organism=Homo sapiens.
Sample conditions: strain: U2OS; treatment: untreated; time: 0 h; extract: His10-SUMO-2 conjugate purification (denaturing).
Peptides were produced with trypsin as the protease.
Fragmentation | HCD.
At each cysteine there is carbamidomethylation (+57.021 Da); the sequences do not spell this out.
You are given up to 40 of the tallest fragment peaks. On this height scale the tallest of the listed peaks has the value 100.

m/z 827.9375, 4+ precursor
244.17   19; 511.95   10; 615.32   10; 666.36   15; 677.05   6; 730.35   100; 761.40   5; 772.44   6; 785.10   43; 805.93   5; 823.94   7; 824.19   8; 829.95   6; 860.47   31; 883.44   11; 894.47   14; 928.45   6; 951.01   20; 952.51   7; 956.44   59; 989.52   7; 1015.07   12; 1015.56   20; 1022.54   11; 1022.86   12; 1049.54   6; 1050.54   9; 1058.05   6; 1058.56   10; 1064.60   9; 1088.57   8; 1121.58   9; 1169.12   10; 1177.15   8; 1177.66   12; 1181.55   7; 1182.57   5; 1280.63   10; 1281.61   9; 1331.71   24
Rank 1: NRSSAVDPEPQVKLEDVLPLAFTRLCEPK
Certainty: 90%
Mods: only the fixed ones
Chemical formula: C145H238N40O46S
Calculated monoisotopic mass: 3307.7235 Da
Mass error: -0.8 ppm
Share of listed intensity explained: 80%
Cleavages seen: 13 of 28
Protein: Heterochromatin protein 1-binding protein 3 (HP1BP3, Q5SSJ5)
Protein's organism: Homo sapiens
Fragment matches: 730.35 [b7] | 956.44 [b9] | 785.10 [y20^3+] | 860.47 [y22^3+] | 1331.71 [y11] | 1015.56 [y17^2+ 13C] | 951.01 [y16^2+] | 244.17 [y2] | 666.36 [y11^2+] | 894.47 [y15^2+] | 1015.07 [y17^2+] | 883.44 [b16^2+] | 1022.54 [b27^3+] | 1280.63 [b12] | 615.32 [b6] | 1064.60 [y18^2+] | 1121.58 [y9] | 1050.54 [y8] | 1177.15 [y20^2+] | 1181.55 [b11] | 989.52 [b18^2+] | 928.45 [a9] | 677.05 [y17^3+] | 829.95 [y14^2+] | 772.44 [y13^2+] | 761.40 [b14^2+]